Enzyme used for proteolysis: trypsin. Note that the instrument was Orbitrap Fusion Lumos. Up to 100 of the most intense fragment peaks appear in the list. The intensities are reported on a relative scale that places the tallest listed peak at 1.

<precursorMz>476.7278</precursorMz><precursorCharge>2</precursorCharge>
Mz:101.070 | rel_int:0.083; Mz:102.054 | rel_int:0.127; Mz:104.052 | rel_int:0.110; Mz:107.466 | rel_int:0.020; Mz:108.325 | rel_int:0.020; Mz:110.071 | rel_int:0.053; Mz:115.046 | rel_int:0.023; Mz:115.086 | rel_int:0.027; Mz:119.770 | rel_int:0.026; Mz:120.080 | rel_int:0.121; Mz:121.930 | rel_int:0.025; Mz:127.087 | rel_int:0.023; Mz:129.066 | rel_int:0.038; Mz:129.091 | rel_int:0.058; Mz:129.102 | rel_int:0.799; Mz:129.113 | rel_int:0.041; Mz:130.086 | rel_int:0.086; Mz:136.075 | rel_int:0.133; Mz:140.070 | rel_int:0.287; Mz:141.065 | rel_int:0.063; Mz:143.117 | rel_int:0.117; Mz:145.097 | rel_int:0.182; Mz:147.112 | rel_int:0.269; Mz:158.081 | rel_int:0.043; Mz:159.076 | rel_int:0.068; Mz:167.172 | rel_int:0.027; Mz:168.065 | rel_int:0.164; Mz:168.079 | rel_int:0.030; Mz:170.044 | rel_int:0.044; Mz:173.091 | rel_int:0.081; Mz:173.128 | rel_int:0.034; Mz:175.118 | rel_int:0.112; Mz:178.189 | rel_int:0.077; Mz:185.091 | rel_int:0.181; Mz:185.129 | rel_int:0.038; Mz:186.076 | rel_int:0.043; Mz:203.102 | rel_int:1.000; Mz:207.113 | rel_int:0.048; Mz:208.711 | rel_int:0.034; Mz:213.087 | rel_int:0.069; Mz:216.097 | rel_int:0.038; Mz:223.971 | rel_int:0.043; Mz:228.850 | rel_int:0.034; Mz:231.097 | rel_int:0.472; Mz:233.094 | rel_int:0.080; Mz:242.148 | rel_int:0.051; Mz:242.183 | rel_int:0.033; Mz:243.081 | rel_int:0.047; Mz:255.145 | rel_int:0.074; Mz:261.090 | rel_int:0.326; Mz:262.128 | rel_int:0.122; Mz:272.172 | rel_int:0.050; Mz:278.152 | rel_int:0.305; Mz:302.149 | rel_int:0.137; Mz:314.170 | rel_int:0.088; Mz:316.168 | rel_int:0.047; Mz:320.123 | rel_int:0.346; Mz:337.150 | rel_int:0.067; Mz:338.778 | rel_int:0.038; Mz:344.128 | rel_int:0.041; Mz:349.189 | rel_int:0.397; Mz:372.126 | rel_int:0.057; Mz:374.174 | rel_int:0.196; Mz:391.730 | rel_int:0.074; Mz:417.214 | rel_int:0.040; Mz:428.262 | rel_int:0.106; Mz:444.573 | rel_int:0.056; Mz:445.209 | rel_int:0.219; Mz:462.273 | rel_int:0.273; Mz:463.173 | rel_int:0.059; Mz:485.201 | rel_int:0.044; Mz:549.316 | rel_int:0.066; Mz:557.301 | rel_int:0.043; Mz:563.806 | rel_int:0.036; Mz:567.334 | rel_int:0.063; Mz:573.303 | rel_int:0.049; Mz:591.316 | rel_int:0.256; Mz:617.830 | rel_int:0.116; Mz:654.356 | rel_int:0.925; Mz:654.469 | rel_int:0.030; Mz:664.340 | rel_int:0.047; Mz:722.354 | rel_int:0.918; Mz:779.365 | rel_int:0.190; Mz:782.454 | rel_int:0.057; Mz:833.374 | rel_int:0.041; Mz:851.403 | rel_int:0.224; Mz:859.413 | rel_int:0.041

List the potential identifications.
TEMEIAMK (confident, 99%)

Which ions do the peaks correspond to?
- 147.112: y_1+
- 278.152: y_2+
- 349.189: y_3+
- 462.273: y_4+
- 591.316: y_5+
- 722.354: y_6+
- 851.403: y_7+
- 231.097: b_2+
- 129.102: y_1-H2O+
- 130.086: y_1-NH3+
- 573.303: y_5-H2O+
- 213.087: b_2-H2O+
- 344.128: b_3-H2O+
- 203.102: a_2+
- 314.170: EIA internal
- 316.168: IAM internal
- 374.174: MEI internal
- 445.209: MEIA internal
- 102.054: immonium E
- 104.052: immonium M

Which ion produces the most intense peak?
The m/z 203.102 peak is a_2+, meaning the first 2 residues (TE), charge 1+, minus CO.

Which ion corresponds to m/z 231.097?
Ion: b_2+. m/z: 231.097. Corresponds to the first 2 residues (TE), charge 1+.

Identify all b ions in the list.
b2.